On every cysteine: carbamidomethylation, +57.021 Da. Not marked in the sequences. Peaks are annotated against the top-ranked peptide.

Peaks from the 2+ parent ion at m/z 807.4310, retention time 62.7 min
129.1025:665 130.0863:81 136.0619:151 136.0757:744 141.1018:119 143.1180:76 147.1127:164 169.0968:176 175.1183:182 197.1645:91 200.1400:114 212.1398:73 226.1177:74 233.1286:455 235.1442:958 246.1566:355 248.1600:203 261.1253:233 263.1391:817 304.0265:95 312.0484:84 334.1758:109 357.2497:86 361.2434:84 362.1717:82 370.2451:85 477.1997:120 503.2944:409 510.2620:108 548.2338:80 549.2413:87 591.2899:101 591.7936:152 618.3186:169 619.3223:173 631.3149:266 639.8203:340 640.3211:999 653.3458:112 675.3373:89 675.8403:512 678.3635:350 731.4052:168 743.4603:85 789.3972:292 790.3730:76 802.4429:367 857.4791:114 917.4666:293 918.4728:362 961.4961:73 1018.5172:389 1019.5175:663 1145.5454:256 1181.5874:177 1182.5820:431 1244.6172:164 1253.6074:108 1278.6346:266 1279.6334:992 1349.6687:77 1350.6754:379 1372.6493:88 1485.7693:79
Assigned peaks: 147.1127 y_1+, 248.1600 y_2+, 361.2434 y_3+, 653.3458 y_5+, 917.4666 y_7+, 1145.5454 y_10+, 1244.6172 y_11+, 1372.6493 y_12+, 1485.7693 y_13+, 370.2451 b_3+, 961.4961 b_9+, 1253.6074 b_11+, 129.1025 y_1-H2O+, 130.0863 y_1-NH3+, 618.3186 b_11-H2O++, 1349.6687 b_12-NH3+, 675.3373 b_12-NH3++, 136.0757 imm. Y
Proposed peptide: KIQVGGNTYYEITK (0.99)
Modifications: none
Matched intensity: 22%
Observed mass: 1612.847 Da
Order taken from the database: G5-N7, T8-Y9, Y10-E11
Apparently also in the isolation window: YVAPYTDAIDKEAR, charge 2, m/z 806.41; its peaks: 175.1183 y_1+, 246.1566 y_2+, 263.1391 b_2+, 334.1758 b_3+, 503.2944 y_4+, 731.4052 y_6+, 802.4429 y_7+, 1018.5172 y_9+, 1278.6346 y_11+

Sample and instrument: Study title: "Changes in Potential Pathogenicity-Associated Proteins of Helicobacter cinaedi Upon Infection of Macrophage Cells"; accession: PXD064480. Sample from Helicobacter cinaedi CCUG 18818 = ATCC BAA-847. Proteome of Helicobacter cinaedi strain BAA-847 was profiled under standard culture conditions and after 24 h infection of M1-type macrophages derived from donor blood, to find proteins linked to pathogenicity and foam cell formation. Experimental condition: strain: ATCC BAA-847. Protease used: trypsin. The mass spectrometer was Q Exactive HF.